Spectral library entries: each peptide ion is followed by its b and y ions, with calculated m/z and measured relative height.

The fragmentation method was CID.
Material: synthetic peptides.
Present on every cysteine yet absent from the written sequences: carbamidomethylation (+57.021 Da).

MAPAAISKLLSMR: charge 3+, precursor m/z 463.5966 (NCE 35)
peak 175.12 / 8 <y1>
peak 203.08 / 9 <b2>
peak 393.19 / 3 <y3>
peak 442.21 / 3 <b5>
peak 506.28 / 3 <y4>
peak 509.81 / 3 <y9²⁺>
peak 545.33 / 3 <y10²⁺>
peak 593.85 / 100 <y11²⁺>
peak 629.37 / 15 <y12²⁺>

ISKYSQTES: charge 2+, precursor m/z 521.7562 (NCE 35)
peak 201.12 / 18 <b2>
peak 235.09 / 7 <y2>
peak 290.16 / 2 <b5²⁺>
peak 329.22 / 34 <b3>
peak 336.14 / 24 <y3>
peak 354.19 / 3 <b6²⁺>
peak 404.71 / 10 <b7²⁺>
peak 421.70 / 6 <y7²⁺>
peak 464.20 / 55 <y4>
peak 465.21 / 9 <y8²⁺>
peak 469.23 / 100 <b8²⁺>
peak 492.28 / 25 <b4>
peak 551.23 / 13 <y5>
peak 579.31 / 17 <b5>
peak 707.37 / 59 <b6>
peak 714.29 / 33 <y6>
peak 808.42 / 38 <b7>
peak 842.39 / 54 <y7>
peak 929.42 / 36 <y8>
peak 937.46 / 19 <b8>

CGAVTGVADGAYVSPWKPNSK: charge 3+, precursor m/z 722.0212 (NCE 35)
peak 218.06 / 1 <b2>
peak 289.10 / 15 <b3>
peak 388.16 / 6 <b4>
peak 428.74 / 2 <y7²⁺>
peak 445.24 / 4 <y4>
peak 472.25 / 4 <y8²⁺>
peak 489.21 / 2 <b5>
peak 521.79 / 1 <y9²⁺>
peak 546.23 / 2 <b6>
peak 573.34 / 2 <y5>
peak 603.32 / 2 <y10²⁺>
peak 638.84 / 3 <y11²⁺>
peak 645.30 / 4 <b7>
peak 667.35 / 7 <y12²⁺>
peak 716.34 / 4 <b8>
peak 759.41 / 1 <y6>
peak 760.38 / 14 <y14²⁺>
peak 809.91 / 8 <y15²⁺>
peak 831.37 / 2 <b9>
peak 838.43 / 41 <y16²⁺>
peak 856.47 / 6 <y7>
peak 860.41 / 1 <b17²⁺>
peak 888.95 / 100 <y17²⁺>
peak 908.94 / 1 <b18²⁺>
peak 938.48 / 43 <y18²⁺>
peak 943.50 / 5 <y8>
peak 959.43 / 2 <b11>
peak 965.96 / 3 <b19²⁺>
peak 974.00 / 16 <y19²⁺>
peak 1002.51 / 3 <y20²⁺>
peak 1042.57 / 1 <y9>
peak 1122.49 / 1 <b12>

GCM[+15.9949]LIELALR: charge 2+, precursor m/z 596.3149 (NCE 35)
peak 175.12 / 4 <y1>
peak 218.06 / 7 <b2>
peak 288.20 / 26 <y2>
peak 357.73 / 1 <y6²⁺>
peak 359.24 / 27 <y3>
peak 365.09 / 12 <b3>
peak 414.27 / 1 <y7²⁺>
peak 472.32 / 31 <y4>
peak 478.18 / 19 <b4>
peak 487.79 / 19 <y8²⁺>
peak 567.80 / 100 <y9²⁺>
peak 601.37 / 29 <y5>
peak 714.45 / 39 <y6>
peak 720.31 / 15 <b6>
peak 827.53 / 25 <y7>
peak 833.39 / 21 <b7>
peak 904.43 / 27 <b8>
peak 974.57 / 27 <y8>
peak 1017.51 / 11 <b9>